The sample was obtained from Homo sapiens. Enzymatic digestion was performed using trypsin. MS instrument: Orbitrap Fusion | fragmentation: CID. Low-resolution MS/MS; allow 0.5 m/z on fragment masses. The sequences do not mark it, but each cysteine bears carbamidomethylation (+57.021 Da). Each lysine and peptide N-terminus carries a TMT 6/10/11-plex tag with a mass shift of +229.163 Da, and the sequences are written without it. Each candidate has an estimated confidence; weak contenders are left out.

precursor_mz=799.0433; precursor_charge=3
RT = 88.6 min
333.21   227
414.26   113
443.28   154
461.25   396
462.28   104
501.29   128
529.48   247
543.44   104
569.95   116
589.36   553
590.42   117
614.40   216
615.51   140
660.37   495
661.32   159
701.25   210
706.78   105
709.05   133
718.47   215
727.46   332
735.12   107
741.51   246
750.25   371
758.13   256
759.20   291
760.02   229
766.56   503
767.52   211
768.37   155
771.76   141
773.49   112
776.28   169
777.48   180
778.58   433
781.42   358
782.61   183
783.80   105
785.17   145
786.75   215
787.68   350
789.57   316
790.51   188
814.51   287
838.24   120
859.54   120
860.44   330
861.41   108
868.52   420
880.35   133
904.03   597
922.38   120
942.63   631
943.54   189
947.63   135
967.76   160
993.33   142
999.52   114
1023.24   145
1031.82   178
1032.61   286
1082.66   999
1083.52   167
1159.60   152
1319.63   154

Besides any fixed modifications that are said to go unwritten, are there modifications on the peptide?
Negative.

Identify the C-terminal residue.
R, that is, arginine.

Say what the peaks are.
ion	m/z
y3	333.21
y4	461.25
y5	589.36
y6	660.37
y7	789.57
y8	860.44
y13²⁺	727.46
b2	414.26
b3	543.44
b4	614.40
b6	814.51
b7	942.63
b8	999.52
b9	1159.60
b10	1319.63
b14²⁺	868.52
b15²⁺	904.03
b18²⁺	1082.66
y4-H2O	443.28
y13-H2O²⁺	718.47
b14-H2O²⁺	859.54
b17-H2O²⁺	1023.24
y4 13C	462.28
y5 13C	590.42
y6 13C	661.32
y7 13C	790.51
y8 13C	861.41
b7 13C	943.54

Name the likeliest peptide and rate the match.
AIEASLQGCCSEAEAQQTGR
ID confidence: secure, 99%
Also possible: n/a